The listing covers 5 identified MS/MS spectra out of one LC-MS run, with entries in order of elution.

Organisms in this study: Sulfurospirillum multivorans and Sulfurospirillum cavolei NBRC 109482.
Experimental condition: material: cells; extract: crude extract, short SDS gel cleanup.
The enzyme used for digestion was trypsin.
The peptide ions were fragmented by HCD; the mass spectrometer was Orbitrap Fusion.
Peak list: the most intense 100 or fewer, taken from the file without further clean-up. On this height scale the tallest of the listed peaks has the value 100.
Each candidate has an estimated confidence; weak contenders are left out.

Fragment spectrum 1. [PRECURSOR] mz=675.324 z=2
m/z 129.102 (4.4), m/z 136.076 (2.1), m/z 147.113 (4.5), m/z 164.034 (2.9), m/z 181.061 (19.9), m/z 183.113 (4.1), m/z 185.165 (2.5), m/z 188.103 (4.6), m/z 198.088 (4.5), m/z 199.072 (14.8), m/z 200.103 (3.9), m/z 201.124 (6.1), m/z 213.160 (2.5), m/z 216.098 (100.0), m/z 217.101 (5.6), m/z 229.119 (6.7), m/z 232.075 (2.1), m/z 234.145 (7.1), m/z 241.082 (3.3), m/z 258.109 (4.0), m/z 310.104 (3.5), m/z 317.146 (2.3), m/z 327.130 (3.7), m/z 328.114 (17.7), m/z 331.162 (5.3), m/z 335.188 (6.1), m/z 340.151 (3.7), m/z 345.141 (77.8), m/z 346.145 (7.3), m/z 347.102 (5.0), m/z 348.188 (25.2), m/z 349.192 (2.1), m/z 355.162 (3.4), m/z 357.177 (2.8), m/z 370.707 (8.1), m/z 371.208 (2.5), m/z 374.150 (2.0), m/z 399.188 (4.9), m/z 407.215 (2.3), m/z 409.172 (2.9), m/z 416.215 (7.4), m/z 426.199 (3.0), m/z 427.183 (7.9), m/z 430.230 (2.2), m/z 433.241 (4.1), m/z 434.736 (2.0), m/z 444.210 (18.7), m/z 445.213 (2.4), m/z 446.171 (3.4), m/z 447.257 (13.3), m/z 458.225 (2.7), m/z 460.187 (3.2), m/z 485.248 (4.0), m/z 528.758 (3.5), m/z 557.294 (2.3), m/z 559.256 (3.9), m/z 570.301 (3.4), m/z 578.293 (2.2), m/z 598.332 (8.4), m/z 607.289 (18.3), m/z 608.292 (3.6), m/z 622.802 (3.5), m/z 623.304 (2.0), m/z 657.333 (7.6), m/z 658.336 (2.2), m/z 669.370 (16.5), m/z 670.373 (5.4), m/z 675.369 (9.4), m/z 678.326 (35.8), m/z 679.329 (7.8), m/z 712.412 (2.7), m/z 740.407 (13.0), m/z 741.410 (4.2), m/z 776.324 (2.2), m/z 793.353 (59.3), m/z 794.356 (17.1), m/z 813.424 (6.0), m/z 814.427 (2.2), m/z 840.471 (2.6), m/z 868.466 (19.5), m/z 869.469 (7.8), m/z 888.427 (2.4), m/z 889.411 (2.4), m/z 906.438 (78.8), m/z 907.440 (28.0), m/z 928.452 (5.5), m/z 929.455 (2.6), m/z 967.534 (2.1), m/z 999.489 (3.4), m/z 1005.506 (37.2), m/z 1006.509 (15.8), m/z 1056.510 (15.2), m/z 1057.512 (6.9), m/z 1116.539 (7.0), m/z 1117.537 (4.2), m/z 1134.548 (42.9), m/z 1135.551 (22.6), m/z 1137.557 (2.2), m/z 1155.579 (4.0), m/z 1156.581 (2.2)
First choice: SQEVLDAC(cam)VNSK, 0.99
Monoisotopic mass: 1348.6293 Da | Bond coverage: 10 of 11 | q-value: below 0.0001 | Protein's organism: Sulfurospirillum multivorans | Neutral mass: 1348.633 Da
What each peak is: 216.098 = b2, 906.438 = y8, 345.141 = b3, 793.353 = y7, 1134.548 = y10, 1005.506 = y9, 678.326 = y6, 907.440 = y8 13C, 348.188 = y3, 1135.551 = y10 13C, 444.210 = b4, 607.289 = y5, 328.114 = b3-NH3, 794.356 = y7 13C, 1006.509 = y9 13C, 199.072 = b2-NH3, 447.257 = y4, 427.183 = b4-NH3, 679.329 = y6 13C, 416.215 = a4, 346.145 = b3 13C, 234.145 = y2, 1116.539 = y10-H2O, 229.119 = int. EV, 201.124 = int. EV-CO, 217.101 = b2 13C, 331.162 = y3-NH3, 347.102 = int. DAC(cam), 188.103 = a2, 147.113 = y1, 198.088 = b2-H2O, 129.102 = y1-H2O, 1117.537 = y10-H2O 13C, 258.109 = int. QE, 327.130 = b3-H2O, 608.292 = y5 13C, 622.802 = y11-H2O++, 446.171 = int. DAC(cam)V, 460.187 = int. LDAC(cam), 426.199 = b4-H2O, 357.177 = int. QEV, 213.160 = int. VL, 185.165 = int. VL-CO, 445.213 = b4 13C, 888.427 = y8-H2O, 889.411 = y8-NH3, 317.146 = a3, 557.294 = b5, 430.230 = y4-NH3, 776.324 = y7-NH3, 349.192 = y3 13C, 232.075 = int. AC(cam), 374.150 = int. C(cam)VN, 623.304 = y11-H2O++ 13C

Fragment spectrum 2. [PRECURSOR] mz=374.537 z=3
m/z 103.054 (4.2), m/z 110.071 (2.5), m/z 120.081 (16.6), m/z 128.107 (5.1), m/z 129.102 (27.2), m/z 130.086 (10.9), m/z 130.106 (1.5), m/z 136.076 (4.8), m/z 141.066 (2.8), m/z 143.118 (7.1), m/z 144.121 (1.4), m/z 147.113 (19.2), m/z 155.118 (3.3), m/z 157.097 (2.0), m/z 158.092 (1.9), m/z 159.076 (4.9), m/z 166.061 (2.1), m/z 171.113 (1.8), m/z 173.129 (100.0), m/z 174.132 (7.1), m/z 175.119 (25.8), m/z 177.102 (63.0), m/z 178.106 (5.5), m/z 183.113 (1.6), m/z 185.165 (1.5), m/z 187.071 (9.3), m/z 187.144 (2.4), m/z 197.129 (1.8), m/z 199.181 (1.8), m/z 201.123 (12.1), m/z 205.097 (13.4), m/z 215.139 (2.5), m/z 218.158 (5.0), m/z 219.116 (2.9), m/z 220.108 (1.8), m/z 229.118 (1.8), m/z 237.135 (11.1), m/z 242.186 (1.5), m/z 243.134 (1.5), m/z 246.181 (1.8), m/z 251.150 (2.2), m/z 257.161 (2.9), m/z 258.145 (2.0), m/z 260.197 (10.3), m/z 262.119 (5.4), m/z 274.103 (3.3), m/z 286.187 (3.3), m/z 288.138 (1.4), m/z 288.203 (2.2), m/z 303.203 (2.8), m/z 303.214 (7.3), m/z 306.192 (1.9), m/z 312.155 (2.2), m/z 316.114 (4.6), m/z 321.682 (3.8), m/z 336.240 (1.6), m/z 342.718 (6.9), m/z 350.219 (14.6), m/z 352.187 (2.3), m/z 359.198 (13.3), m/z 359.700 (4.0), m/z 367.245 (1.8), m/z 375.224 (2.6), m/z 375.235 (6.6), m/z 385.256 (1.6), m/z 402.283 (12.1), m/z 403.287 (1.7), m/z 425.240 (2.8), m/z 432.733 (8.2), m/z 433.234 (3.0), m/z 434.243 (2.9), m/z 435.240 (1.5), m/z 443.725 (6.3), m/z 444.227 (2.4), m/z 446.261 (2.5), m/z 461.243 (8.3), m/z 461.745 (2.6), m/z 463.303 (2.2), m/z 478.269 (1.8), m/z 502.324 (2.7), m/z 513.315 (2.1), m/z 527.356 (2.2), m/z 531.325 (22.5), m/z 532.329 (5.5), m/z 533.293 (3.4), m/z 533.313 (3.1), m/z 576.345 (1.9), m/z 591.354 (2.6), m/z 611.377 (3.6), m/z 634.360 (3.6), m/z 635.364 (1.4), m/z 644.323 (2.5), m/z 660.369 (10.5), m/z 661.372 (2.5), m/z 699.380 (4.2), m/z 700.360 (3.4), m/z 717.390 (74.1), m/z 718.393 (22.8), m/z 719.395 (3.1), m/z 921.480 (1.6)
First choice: SLGFGEEVKR, 0.99
Monoisotopic mass: 1120.5877 Da | Bond coverage: 8 of 9 | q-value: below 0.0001 | Neutral mass: 1120.589 Da
What each peak is: 173.129 = a2, 717.390 = y6, 177.102 = int. GF-CO, 175.119 = y1, 718.393 = y6 13C, 531.325 = y4, 120.081 = immonium F, 205.097 = int. GF, 359.198 = y6++, 201.123 = b2, 402.283 = y3, 660.369 = y5, 187.071 = int. GE, 461.243 = y8++, 432.733 = y7++, 303.214 = y2, 174.132 = a2 13C, 143.118 = int. LG-CO, 532.329 = y4 13C, 178.106 = int. GF-CO 13C, 262.119 = int. GFG, 159.076 = int. GE-CO, 316.114 = int. GEE, 699.380 = y6-H2O, 359.700 = y6++ 13C, 321.682 = y5-H2O++, 700.360 = y6-NH3, 286.187 = y2-NH3, 719.395 = y6 13C2, 433.234 = y7++ 13C, 257.161 = y4-H2O++, 461.745 = y8++ 13C, 661.372 = y5 13C, 513.315 = y4-H2O, 258.145 = b3, 158.092 = y1-NH3, 171.113 = int. LG, 229.118 = int. EV, 403.287 = y3 13C, 921.480 = y8, 183.113 = b2-H2O, 385.256 = y3-NH3, 144.121 = int. LG-CO 13C
Likely also present: VHLIQSGELK, 3+, precursor 375.22. Ions: 147.113 = y1, 237.135 = b2, 260.197 = y2, 350.219 = b3, 446.261 = y4, 463.303 = b4, 533.293 = y5

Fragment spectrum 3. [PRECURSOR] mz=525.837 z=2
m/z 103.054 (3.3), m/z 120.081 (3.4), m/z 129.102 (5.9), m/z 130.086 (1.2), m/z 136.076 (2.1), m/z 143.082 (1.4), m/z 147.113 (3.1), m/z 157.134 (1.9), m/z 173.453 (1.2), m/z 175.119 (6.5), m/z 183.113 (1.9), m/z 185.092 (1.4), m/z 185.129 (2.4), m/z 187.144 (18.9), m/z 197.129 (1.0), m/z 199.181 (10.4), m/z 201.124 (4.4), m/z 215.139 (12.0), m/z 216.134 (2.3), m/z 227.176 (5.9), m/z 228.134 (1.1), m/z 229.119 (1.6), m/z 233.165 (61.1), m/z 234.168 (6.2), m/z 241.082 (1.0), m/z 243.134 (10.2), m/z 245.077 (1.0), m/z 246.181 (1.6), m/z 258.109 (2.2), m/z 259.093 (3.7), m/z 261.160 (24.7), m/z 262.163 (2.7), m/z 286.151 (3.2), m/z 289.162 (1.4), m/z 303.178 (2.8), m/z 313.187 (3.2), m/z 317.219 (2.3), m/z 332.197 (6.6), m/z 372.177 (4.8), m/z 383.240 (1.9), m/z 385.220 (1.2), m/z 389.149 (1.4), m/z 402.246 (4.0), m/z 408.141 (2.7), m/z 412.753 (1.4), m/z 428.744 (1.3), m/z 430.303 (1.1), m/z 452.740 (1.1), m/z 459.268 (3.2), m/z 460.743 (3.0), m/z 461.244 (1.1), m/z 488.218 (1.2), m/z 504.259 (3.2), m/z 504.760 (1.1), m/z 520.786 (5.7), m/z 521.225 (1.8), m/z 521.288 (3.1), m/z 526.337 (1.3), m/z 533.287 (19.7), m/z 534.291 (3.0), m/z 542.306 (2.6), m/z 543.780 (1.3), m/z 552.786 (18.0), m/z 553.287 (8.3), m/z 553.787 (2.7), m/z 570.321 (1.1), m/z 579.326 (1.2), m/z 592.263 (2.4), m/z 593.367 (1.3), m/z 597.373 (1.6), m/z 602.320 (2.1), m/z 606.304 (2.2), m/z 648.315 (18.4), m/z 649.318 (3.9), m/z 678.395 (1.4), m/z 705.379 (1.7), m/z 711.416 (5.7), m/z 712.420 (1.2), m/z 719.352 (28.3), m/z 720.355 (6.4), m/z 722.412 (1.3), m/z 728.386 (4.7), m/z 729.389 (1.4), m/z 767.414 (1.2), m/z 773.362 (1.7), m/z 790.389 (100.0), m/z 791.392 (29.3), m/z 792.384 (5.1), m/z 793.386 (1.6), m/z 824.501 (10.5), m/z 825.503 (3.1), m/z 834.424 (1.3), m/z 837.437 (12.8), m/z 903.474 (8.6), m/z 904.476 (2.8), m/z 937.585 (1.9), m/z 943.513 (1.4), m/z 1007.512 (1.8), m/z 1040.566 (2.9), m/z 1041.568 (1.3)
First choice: LLLNTLHVK, 0.90
Monoisotopic mass: 1049.6597 Da | Bond coverage: 7 of 8 | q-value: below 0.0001 | Protein's organism: Sulfurospirillum multivorans | Neutral mass: 1049.659 Da
What each peak is: 824.501 = y7, 199.181 = a2, 227.176 = b2, 129.102 = y1-H2O, 711.416 = y6, 825.503 = y7 13C, 147.113 = y1, 937.585 = y8, 383.240 = y3, 597.373 = y5, 246.181 = y2, 412.753 = y7++, 130.086 = y1-NH3, 712.420 = y6 13C
Likely also present: FLAADMVQR, 2+, precursor 525.77. Ions: 175.119 = y1, 261.160 = b2, 303.178 = y2, 332.197 = b3, 402.246 = y3, 533.287 = y4, 648.315 = y5, 719.352 = y6, 790.389 = y7, 903.474 = y8

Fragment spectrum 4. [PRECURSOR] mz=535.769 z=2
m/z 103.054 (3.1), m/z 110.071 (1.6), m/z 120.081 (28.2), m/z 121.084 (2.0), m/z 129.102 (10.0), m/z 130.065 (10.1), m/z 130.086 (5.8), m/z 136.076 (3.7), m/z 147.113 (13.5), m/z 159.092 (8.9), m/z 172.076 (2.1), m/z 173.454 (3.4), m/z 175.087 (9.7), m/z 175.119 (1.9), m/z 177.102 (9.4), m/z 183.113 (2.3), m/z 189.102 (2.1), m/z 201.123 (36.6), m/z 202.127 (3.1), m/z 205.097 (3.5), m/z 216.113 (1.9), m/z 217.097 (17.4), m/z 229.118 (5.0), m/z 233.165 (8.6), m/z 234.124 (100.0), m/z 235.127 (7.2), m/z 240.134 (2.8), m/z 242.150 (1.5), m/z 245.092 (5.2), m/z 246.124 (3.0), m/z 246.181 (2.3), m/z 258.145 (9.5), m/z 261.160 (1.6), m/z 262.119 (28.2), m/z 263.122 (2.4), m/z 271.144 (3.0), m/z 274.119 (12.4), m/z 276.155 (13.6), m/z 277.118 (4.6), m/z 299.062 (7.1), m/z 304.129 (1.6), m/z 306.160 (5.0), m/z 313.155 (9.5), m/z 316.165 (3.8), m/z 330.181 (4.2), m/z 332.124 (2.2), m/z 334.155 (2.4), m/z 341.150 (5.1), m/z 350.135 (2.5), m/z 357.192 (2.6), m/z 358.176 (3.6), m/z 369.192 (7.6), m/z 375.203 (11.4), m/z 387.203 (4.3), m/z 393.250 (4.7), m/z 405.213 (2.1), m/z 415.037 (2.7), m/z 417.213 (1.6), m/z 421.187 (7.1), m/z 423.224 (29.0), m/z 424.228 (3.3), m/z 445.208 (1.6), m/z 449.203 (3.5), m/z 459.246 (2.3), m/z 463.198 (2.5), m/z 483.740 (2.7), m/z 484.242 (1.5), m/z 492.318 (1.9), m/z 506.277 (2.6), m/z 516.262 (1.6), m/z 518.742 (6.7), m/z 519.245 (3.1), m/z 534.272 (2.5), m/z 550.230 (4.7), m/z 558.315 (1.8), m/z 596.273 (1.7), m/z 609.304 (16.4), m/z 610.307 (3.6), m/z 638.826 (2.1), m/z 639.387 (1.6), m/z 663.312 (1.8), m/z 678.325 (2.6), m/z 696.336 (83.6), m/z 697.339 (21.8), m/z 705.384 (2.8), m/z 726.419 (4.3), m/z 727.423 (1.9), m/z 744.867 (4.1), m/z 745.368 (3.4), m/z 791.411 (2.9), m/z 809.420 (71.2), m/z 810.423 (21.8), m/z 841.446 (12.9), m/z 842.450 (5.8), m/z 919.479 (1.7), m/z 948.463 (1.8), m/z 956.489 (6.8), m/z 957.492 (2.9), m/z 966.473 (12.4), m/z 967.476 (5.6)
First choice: NFISWFEK, 0.99
Monoisotopic mass: 1069.5233 Da | Bond coverage: 7 of 7 | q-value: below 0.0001 | Protein's organism: Sulfurospirillum multivorans | Neutral mass: 1069.523 Da
What each peak is: 234.124 = a2, 696.336 = y5, 809.420 = y6, 201.123 = int. IS, 423.224 = y3, 120.081 = immonium F, 262.119 = b2, 810.423 = y6 13C, 697.339 = y5 13C, 609.304 = y4, 276.155 = y2, 147.113 = y1, 274.119 = int. SW, 375.203 = b3, 129.102 = y1-H2O, 258.145 = y2-H2O, 159.092 = immonium W, 233.165 = int. FI-CO, 369.192 = int. ISW-H2O, 235.127 = a2 13C, 421.187 = int. SWF, 956.489 = y7, 130.086 = y1-NH3, 245.092 = b2-NH3, 306.160 = int. WF-CO, 550.230 = int. SWFE, 277.118 = int. FE, 387.203 = int. ISW, 358.176 = b3-NH3, 610.307 = y4 13C, 424.228 = y3 13C, 202.127 = int. IS 13C, 246.124 = int. SW-CO, 791.411 = y6-H2O, 957.492 = y7 13C, 357.192 = b3-H2O, 678.325 = y5-H2O, 534.272 = int. FISW, 463.198 = int. WFE, 263.122 = b2 13C, 334.155 = int. WF, 183.113 = int. IS-H2O, 405.213 = y6++, 121.084 = immonium F 13C, 445.208 = b4-NH3, 261.160 = int. FI

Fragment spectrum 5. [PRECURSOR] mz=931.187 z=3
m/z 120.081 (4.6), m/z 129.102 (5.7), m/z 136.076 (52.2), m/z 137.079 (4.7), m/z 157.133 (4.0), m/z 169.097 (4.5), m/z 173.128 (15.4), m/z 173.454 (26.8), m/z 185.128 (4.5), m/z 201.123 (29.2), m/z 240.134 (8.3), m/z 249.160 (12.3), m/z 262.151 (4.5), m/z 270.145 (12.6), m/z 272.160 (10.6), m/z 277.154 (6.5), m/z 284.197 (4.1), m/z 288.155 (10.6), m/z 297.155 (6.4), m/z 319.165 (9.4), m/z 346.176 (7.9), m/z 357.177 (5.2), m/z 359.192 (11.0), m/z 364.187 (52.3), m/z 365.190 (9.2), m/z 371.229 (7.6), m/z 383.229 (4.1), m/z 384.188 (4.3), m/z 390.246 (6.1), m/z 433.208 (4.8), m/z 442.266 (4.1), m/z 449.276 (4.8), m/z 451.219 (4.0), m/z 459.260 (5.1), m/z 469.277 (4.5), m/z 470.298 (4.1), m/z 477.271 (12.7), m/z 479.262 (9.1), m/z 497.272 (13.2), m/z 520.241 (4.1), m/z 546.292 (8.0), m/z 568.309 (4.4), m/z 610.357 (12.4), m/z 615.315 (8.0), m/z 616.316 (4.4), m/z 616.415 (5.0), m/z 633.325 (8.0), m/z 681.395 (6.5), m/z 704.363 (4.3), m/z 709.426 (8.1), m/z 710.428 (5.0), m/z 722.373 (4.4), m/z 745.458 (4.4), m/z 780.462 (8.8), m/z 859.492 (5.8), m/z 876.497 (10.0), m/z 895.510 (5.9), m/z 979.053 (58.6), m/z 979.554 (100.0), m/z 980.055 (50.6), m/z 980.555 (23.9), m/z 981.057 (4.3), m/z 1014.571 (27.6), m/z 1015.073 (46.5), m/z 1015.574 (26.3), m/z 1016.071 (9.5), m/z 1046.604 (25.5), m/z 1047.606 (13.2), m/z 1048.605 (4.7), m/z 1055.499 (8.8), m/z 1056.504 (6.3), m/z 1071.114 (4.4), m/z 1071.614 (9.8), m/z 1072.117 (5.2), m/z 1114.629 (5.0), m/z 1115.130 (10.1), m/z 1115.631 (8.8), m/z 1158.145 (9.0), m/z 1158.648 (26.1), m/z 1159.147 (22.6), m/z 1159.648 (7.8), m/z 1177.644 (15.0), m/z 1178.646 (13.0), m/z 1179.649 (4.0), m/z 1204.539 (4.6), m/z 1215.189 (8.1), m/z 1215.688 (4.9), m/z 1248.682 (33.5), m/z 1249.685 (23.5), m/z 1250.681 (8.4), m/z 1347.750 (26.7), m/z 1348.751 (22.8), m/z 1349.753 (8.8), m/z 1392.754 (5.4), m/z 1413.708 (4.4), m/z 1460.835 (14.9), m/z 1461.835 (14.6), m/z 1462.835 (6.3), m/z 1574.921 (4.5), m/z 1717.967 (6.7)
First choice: SLYISSLAPAAGSLIVAMGIMELLKSR, 0.99
Monoisotopic mass: 2790.5387 Da | Bond coverage: 18 of 26 | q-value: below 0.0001 | Protein's organism: Sulfurospirillum multivorans | Neutral mass: 2790.539 Da
What each peak is: 979.554 = y19++ 13C, 979.053 = y19++, 364.187 = b3, 136.076 = immonium Y, 980.055 = y19++ 13C2, 1015.073 = y20++ 13C, 1248.682 = y11, 201.123 = b2, 1014.571 = y20++, 1347.750 = y12, 1015.574 = y20++ 13C2, 1046.604 = y9, 980.555 = y19++ 13C3, 1249.685 = y11 13C, 1348.751 = y12 13C, 173.128 = a2, 1177.644 = y10, 1460.835 = y13, 1461.835 = y13 13C, 497.272 = int. PAAGSL, 1047.606 = y9 13C, 1178.646 = y10 13C, 477.271 = b4, 270.145 = int. ISS-H2O, 249.160 = int. LY-CO, 359.192 = int. SSLA, 288.155 = int. ISS, 272.160 = int. SLA, 1115.130 = y22++ 13C, 876.497 = y7, 1071.614 = y21++ 13C, 1016.071 = y20++ 13C3, 365.190 = b3 13C, 1158.145 = y23++, 1349.753 = y12 13C2, 1115.631 = y22++ 13C2, 1250.681 = y11 13C2, 240.134 = int. APA, 633.325 = b6-H2O, 546.292 = b5-H2O, 346.176 = b3-H2O, 371.229 = int. GSLI, 1717.967 = y16, 277.154 = int. LY, 297.155 = int. PAAG, 1462.835 = y13 13C2, 390.246 = y3, 859.492 = y16++, 1072.117 = y21++ 13C2, 459.260 = b4-H2O, 1114.629 = y22++, 616.415 = y5, 449.276 = a4, 1048.605 = y9 13C2, 137.079 = immonium Y 13C, 169.097 = int. AP, 185.128 = int. LA, 262.151 = y2, 1071.114 = y21++, 745.458 = y6, 384.188 = int. PAAGS, 284.197 = int. IVA, 451.219 = int. YISS, 1179.649 = y10 13C2, 157.133 = int. LA-CO